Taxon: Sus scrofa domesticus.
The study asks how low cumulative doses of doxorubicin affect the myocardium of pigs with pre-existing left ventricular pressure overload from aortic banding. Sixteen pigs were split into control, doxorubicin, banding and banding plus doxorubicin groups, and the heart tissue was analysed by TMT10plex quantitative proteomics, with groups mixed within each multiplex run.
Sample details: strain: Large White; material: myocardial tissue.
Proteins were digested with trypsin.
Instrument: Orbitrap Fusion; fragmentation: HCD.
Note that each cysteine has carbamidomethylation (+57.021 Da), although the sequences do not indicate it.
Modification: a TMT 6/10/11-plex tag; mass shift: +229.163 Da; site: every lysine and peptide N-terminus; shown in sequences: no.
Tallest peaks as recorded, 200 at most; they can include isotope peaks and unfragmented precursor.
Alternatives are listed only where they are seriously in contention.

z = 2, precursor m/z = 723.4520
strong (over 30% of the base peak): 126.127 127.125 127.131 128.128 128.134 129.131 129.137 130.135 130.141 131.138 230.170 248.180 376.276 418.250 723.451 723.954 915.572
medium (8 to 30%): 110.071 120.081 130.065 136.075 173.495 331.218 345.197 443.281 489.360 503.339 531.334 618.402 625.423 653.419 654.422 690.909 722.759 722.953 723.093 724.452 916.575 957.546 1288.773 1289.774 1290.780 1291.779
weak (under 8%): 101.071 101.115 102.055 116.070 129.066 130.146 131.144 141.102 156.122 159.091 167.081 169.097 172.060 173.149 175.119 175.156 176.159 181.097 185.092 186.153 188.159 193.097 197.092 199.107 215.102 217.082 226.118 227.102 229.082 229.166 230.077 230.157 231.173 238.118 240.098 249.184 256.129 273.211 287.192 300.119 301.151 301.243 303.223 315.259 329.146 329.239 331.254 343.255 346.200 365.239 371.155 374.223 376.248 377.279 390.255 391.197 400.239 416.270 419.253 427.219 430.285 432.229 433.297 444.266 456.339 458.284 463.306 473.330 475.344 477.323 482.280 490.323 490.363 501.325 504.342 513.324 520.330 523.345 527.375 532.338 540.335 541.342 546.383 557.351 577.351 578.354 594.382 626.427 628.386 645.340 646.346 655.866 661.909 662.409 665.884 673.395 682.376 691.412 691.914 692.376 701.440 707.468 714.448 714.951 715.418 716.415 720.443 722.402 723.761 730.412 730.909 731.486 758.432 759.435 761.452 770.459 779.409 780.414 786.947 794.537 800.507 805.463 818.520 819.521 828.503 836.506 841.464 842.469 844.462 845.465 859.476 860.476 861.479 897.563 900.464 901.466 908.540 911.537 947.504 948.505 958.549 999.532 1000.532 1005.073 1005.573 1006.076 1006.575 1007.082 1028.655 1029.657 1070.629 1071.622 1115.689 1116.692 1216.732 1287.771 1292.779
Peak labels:
376.276,y1 +K
489.360,y2 +L
618.402,y3 +E
731.486,y4 +L
818.520,y5 +S
915.572,y6 +P
458.284,y6^2
1028.655,y7 +L
1115.689,y8 +S
331.218,b1 +T
418.250,b2 +S
531.334,b3 +L
628.386,b4 +P
715.418,b5 +S
828.503,b6 +L
957.546,b7 +E
1070.629,b8 +L
800.507,y5-H2O
897.563,y6-H2O
400.239,b2-H2O
513.324,b3-H2O
303.223,a1
390.255,a2
503.339,a3
714.448,parent-H2O^2
723.451,parent^2
427.219,int(PSLE)
102.055,imm. E
230.170,intact tag
126.127,reporter ion
127.125,reporter ion
127.131,reporter ion
128.128,reporter ion
128.134,reporter ion
129.131,reporter ion
129.137,reporter ion
130.135,reporter ion
130.141,reporter ion
130.146,reporter ion
131.138,reporter ion
131.144,reporter ion
231.173,intact tag M+1
377.279,y1 M+1
419.253,b2 M+1
490.363,y2 M+1
504.342,a3 M+1
532.338,b3 M+1
714.951,parent-H2O^2 M+1
723.954,parent^2 M+1
724.452,parent^2 M+2
819.521,y5 M+1
916.575,y6 M+1
958.549,b7 M+1
1029.657,y7 M+1
1116.692,y8 M+1
Top hit: TSLPSLELK (secure)
Modifications: only the fixed ones
Molecular formula: C60[13C]8H118N12[15N]2O19
Error: -0.8 ppm
Intensity explained: 64%
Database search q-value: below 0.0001
Protein: ATP synthase subunit s, mitochondrial (DMAC2L, A0A4X1SG93)
Position in protein: 235-243
Organism: Sus scrofa
Order taken from the database: none
Apparently also in the isolation window: DSVNLTWTAPASDGGSK, 3+, precursor 722.05. Ions: b2 432.229, y2 463.306, y3 520.330, y4 577.351, b4 645.340, y5 692.376, y6 779.409, b6 859.476, y8 947.504